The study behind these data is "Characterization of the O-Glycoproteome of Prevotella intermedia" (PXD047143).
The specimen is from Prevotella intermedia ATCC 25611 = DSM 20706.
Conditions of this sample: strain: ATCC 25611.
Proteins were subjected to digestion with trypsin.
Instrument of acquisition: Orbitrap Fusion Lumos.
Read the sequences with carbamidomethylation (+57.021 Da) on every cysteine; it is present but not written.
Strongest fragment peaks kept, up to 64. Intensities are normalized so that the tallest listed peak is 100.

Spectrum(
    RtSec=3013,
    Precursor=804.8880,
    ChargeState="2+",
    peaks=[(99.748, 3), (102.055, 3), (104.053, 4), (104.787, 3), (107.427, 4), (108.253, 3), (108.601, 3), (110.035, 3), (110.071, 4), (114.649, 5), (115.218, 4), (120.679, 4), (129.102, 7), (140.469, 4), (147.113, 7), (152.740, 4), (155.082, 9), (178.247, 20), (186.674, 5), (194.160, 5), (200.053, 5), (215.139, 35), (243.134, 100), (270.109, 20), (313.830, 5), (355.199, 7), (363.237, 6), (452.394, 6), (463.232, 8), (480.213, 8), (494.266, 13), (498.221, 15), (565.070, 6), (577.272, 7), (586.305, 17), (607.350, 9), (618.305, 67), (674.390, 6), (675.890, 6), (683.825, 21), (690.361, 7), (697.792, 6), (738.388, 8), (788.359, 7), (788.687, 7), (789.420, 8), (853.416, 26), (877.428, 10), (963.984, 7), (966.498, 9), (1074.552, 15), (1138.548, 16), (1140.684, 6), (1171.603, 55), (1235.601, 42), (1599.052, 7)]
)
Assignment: IEMPGDLDMLSM[Oxidation]IK - 99%
Chemical formula: C68H117N15O23S3 | Explained intensity: 72% | Cleavages seen: 9 of 13 | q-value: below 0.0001 | Order taken from the database: I1-E2, G5-D6, S11-I13
Explained peaks: 147.113 y1 +K | 494.266 y4 +SM[Oxidation]I | 607.350 y5 +L | 738.388 y6 +M | 853.416 y7 +D | 966.498 y8 +L | 1138.548 y10 +GD | 1235.601 y11 +P | 618.305 y11++ | 683.825 y12++ +M | 243.134 b2 +IE | 129.102 y1-H2O | 674.390 y6-CH4SO | 789.420 y7-CH4SO | 1074.552 y10-CH4SO | 1171.603 y11-CH4SO | 586.305 y11-CH4SO++ | 215.139 a2 | 155.082 int(PG) | 270.109 int(PGD) | 498.221 int(PGDLD) | 102.055 Imm-E | 104.053 Imm-M